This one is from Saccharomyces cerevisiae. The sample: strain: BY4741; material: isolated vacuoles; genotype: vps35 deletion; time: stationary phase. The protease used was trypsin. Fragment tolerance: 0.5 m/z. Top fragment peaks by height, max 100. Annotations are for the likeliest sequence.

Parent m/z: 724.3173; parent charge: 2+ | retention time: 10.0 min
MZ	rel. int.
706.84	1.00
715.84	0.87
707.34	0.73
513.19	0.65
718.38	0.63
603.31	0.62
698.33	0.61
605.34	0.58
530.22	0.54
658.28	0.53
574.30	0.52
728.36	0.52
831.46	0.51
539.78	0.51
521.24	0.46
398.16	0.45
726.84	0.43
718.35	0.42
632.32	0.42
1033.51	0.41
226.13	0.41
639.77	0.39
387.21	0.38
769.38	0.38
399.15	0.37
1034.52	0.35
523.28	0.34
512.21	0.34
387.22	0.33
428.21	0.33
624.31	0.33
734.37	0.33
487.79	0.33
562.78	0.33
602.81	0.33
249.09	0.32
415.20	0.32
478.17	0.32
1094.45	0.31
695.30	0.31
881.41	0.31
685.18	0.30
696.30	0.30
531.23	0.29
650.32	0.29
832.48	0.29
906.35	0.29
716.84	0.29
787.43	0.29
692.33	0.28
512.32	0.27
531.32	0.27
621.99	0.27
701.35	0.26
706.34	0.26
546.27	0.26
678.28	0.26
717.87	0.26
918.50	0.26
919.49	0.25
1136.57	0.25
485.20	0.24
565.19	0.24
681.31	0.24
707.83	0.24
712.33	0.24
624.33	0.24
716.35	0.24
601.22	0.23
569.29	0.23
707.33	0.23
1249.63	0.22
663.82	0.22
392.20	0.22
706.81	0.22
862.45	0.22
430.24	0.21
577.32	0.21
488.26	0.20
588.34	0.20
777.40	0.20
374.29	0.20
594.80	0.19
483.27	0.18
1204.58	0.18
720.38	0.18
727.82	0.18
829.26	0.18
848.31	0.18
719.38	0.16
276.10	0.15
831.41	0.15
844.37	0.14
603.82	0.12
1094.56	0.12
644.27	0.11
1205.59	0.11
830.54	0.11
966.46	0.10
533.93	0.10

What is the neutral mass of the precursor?
1446.620 Da, which is the difference m/z − 1.00728 multiplied by 2.

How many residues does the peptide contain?
Peptide length = 13 residues.

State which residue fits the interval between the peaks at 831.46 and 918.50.
That is a gap of 87.04, so it matches serine (S) (residue mass 87.03).

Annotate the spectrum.
226.13,b2-H2O+
374.29,y3+
387.21,a4+
398.16,b4-NH3+
415.20,b4+
512.21,b5-H2O+
513.19,b5-NH3+
530.22,b5+
574.30,y10++
602.81,y11++
701.35,y6-NH3+
712.33,b7-H2O+
718.38,y6+
719.38,y6+ isotope
831.46,y7+
832.48,y7+ isotope
844.37,b8+
918.50,y8+
1033.51,y9+
1034.52,y9+ isotope
1204.58,y11+
1205.59,y11+ isotope

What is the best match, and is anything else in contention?
DQGNDSLNDDLNK
Confidence: 0.99
Close rivals: nothing close

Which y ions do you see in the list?
y3, y6, y7, y8, y9, y10 and y11.